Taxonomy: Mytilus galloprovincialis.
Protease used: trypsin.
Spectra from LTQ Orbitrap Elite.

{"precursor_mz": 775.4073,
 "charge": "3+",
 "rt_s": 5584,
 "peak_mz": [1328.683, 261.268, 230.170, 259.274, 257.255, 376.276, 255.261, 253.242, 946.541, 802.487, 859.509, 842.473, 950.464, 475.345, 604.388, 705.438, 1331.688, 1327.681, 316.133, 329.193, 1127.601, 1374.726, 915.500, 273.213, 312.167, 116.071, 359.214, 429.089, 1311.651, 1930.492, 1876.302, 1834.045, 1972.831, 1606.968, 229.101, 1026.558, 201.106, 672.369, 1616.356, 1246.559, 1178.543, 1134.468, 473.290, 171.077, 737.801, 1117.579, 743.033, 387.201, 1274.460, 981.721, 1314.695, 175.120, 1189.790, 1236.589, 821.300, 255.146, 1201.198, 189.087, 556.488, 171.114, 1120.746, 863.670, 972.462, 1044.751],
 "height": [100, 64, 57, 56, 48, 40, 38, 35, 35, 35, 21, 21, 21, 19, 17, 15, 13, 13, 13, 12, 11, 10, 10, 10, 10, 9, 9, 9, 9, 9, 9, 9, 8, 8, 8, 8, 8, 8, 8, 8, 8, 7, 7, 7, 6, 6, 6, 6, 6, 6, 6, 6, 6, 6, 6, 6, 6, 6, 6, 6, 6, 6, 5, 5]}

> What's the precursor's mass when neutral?
Computed: 2323.200 Da. Method: (m/z − 1.00728) × 3.

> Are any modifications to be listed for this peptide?
Modified: yes (a TMT 6/10/11-plex tag on K7 and a TMT 6/10/11-plex tag on K18).

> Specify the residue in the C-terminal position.
Lysine, written K.

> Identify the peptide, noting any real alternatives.
STSSDDK(tmt)PMSISGPTEVK(tmt)
Posterior probability: 0.99

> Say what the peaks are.
mz,ion
171.077,b(2)-18
189.087,b(2)
230.170,cleaved tag
316.133,PMS internal
376.276,y(1)
475.345,y(2)
604.388,y(3)
705.438,y(4)
802.487,y(5)
859.509,y(6)
915.500,y(13)-17^2
946.541,y(7)
950.464,b(7)

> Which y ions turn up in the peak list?
y1, y2, y3, y4, y5, y6 and y7.

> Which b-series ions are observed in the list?
b2 and b7.

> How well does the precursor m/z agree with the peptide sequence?
The calculated m/z equals 775.4067; accordingly, the error equals +0.8 ppm.